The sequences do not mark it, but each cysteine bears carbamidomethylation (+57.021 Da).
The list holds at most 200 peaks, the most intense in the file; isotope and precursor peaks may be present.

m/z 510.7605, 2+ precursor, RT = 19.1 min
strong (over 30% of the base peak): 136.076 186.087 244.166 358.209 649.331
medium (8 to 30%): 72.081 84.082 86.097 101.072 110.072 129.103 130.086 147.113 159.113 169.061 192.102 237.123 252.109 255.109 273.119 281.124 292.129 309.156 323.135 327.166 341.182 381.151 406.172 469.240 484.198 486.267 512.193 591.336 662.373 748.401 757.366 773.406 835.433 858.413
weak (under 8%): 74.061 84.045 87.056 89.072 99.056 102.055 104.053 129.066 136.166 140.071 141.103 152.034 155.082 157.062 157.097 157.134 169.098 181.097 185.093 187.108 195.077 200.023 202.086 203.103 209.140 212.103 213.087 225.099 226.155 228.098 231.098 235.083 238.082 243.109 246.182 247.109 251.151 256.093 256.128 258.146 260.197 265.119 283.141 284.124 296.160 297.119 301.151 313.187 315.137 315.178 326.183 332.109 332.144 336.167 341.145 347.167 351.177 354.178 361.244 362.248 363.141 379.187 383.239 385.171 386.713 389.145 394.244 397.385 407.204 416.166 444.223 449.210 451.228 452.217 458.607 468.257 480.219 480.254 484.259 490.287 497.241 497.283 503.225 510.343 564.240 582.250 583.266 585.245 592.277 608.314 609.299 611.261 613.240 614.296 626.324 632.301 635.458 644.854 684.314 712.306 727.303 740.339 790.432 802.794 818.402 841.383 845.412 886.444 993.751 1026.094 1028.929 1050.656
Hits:
1) ANSVYQNPK, 99%
PTMs: none
Chemical formula: C44H69N13O15
Precursor mass error: +2.8 ppm
Intensity explained: 54%
Cleavage: one end was not made by the enzyme
Assigned peaks:
- immonium V, 72.081
- immonium Q-NH3, 84.045
- immonium K-NH3, 84.082
- immonium N, 87.056
- immonium Q, 101.072
- y_1-H2O, 129.103
- y_1-NH3, 130.086
- immonium Y, 136.076
- y_1, 147.113
- int. SV-CO, 159.113
- b_2-NH3, 169.061
- int. SV-H2O, 169.098
- b_2, 186.087
- int. SV, 187.108
- int. NP, 212.103
- y_2-H2O, 226.155
- int. QN, 243.109
- y_2, 244.166
- b_3-H2O, 255.109
- b_3-NH3, 256.093
- b_3, 273.119
- int. NSV-H2O, 283.141
- int. YQ, 292.129
- int. NSV, 301.151
- y_3-NH3, 341.182
- b_4-H2O, 354.178
- y_3, 358.209
- int. YQN, 406.172
- y_4-H2O, 468.257
- y_4-NH3, 469.240
- y_4, 486.267
- int. YQNP, 503.225
- y_5-NH3, 632.301
- y_5, 649.331
- y_6, 748.401
- y_7-NH3, 818.402
- y_7, 835.433

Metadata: Experimental condition: organism: Treponema phagedenis; material: cell pellet. Proteolysis was carried out with trypsin. The mass spectrometer was Q Exactive.